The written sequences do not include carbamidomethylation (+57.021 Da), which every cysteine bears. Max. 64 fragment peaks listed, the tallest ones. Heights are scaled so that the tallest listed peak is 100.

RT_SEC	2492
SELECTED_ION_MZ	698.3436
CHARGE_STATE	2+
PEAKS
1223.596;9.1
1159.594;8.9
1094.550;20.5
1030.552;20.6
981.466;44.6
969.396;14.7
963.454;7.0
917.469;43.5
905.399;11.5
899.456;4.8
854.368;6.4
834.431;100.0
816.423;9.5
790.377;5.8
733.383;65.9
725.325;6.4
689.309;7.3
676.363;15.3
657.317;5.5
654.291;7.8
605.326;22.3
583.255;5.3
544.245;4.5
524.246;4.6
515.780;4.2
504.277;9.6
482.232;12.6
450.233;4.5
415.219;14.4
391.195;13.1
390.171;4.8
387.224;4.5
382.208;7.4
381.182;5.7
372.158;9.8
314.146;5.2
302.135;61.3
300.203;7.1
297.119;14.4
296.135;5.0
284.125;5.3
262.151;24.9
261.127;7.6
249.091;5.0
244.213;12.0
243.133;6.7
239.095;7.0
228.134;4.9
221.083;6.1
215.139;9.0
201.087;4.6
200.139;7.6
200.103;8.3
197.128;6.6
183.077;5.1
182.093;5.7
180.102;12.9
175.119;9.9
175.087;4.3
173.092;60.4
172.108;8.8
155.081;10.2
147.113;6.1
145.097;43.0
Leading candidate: TAELM[+15.9949]TGATLESR (confidence 0.99)
Molecular formula: C56H98N16O23S | Theoretical neutral mass: 1394.6711 Da | Mass error: +1.1 ppm | Explained intensity: 76% | Cleavages seen: 11 of 12 | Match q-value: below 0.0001 | Taxon: Entamoeba histolytica
Interpreted peaks:
m/z 834.431: y8
m/z 733.383: y7
m/z 302.135: b3
m/z 173.092: b2
m/z 981.466: y9
m/z 917.469: y9-CH4SO
m/z 145.097: a2
m/z 262.151: y2
m/z 605.326: y5
m/z 1030.552: y10-CH4SO
m/z 1094.550: y10
m/z 676.363: y6
m/z 415.219: b4
m/z 391.195: y3
m/z 482.232: y9-H2O²⁺
m/z 155.081: b2-H2O
m/z 175.119: y1
m/z 372.158: internal ELM[+15.9949]-H2O
m/z 504.277: y4
m/z 816.423: y8-H2O
m/z 1223.596: y11
m/z 215.139: internal TL
m/z 1159.594: y11-CH4SO
m/z 261.127: internal LM[+15.9949]
m/z 963.454: y9-H2O
m/z 243.133: internal EL
m/z 197.128: internal TL-H2O
m/z 284.125: b3-H2O
m/z 183.077: internal AE-H2O
m/z 249.091: internal M[+15.9949]T
m/z 390.171: internal ELM[+15.9949]
m/z 201.087: internal AE
m/z 387.224: a4
m/z 544.245: b5-H2O

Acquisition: The sample was obtained from Entamoeba histolytica HM-1:IMSS. Enzyme: trypsin. The experiment used Orbitrap Fusion Lumos as its mass spectrometer.